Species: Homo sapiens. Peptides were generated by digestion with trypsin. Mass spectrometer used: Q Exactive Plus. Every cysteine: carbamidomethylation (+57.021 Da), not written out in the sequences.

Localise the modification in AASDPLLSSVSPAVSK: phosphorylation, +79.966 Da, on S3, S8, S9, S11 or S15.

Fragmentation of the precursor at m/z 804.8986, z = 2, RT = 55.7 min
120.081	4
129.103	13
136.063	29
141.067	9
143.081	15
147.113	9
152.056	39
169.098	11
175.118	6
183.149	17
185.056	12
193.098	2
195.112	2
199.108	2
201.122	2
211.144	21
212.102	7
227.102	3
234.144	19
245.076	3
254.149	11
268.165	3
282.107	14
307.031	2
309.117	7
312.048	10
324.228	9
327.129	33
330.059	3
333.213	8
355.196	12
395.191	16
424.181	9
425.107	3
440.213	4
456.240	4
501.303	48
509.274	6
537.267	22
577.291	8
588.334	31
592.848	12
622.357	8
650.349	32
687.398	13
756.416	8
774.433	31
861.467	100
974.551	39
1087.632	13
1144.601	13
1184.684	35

Supporting ion data: y9 at 861.467, y10 at 974.551 and y12 at 1184.684. Fit: S3, not S8. y9 at 861.467, y10 at 974.551 and y12 at 1184.684 can be matched with the modification on S3, but not with it on S9. When tested against y9 at 861.467, y10 at 974.551 and y12 at 1184.684, the placement at S3 holds and the placement at S11 does not. The site is S3, that is, AAS(ph)DPLLSSVSPAVSK.

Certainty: 0.99
Labelled peaks: y1-H2O = 129.103, b2 = 143.081, y1 = 147.113, internal-PA = 169.098, internal-PL-CO = 183.149, internal-LS = 201.122, internal-PL = 211.144, b3-H3PO4 = 212.102, y2 = 234.144, internal-PAV = 268.165, internal-PLL = 324.228, b4-H3PO4 = 327.129, y3 = 333.213, internal-VSPA = 355.196, b5-H3PO4 = 424.181, b4 = 425.107, y5 = 501.303, b6-H3PO4 = 537.267, y6 = 588.334, y12++ = 592.848, y7 = 687.398, y8 = 774.433, y9 = 861.467, y10 = 974.551, y11 = 1087.632, y12 = 1184.684